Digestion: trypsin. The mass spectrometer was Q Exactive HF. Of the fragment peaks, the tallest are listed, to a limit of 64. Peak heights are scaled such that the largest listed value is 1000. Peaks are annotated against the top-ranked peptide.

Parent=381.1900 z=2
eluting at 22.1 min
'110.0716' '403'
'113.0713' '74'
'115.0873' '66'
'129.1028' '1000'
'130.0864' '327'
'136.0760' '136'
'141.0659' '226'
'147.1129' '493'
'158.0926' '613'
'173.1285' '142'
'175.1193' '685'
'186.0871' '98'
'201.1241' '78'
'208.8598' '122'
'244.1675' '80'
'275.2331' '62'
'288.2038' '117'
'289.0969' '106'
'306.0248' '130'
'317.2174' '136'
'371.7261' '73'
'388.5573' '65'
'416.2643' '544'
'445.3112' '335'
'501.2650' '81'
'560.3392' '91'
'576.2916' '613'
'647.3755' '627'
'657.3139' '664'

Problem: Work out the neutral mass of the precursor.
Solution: Neutral mass = 2 × (m/z − 1.00728) = 760.365 Da.

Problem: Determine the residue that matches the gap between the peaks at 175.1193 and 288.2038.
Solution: The match is leucine or isoleucine (L/I): gap 113.0845, residue mass 113.0841.

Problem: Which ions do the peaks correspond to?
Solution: 175.1193 is y1 | 288.2038 is y2 | 416.2643 is y4 | 576.2916 is y5 | 186.0871 is b2 | 158.0926 is a2 | 289.0969 is internal AC(cam)G

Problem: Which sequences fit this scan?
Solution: NAC(cam)GALR [fairly high]